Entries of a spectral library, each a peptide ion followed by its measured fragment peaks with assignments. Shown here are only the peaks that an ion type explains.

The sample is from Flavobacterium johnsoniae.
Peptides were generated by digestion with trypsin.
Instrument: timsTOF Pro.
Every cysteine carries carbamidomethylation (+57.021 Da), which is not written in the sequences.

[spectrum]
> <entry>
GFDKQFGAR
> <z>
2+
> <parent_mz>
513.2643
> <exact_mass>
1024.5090
n	m/z	rel_int	Annotation
1	303.178	40	y3+
2	345.190	34	y6-NH3++
3	353.704	69	y6++
4	411.217	83	y7++
5	450.246	280	y4+
6	561.282	89	y5-NH3+
7	576.282	53	b5+
8	578.306	430	y5+
9	689.376	31	y6-NH3+
10	706.402	161	y6+
11	821.427	256	y7+
12	968.493	49	y8+
13	1025.520	999	precursor+
ID confidence: very high, 99%

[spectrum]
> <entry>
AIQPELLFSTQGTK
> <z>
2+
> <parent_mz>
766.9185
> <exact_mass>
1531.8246
n	m/z	rel_int	Annotation
1	242.148	17	int(IQ)
2	305.184	17	y3+
3	313.187	71	b3+
4	534.286	63	y5+
5	539.288	13	b5+
6	621.318	55	y6+
7	665.855	106	y12-H2O++
8	666.355	208	y12-NH3++
9	881.463	35	y8+
10	994.543	66	y9+
11	1123.605	33	y10+
12	1220.657	999	y11+
13	1348.705	191	y12+
ID confidence: very high, 99%

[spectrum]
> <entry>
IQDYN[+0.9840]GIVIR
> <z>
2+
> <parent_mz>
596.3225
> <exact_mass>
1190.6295
n	m/z	rel_int	Annotation
1	357.180	468	b3+
2	530.783	270	y9-H2O++
3	557.374	603	y5+
4	672.414	753	y6+
5	835.481	867	y7+
6	950.504	999	y8+
7	1061.530	548	y9-NH3+
8	1078.554	706	y9+
ID confidence: very high, 99%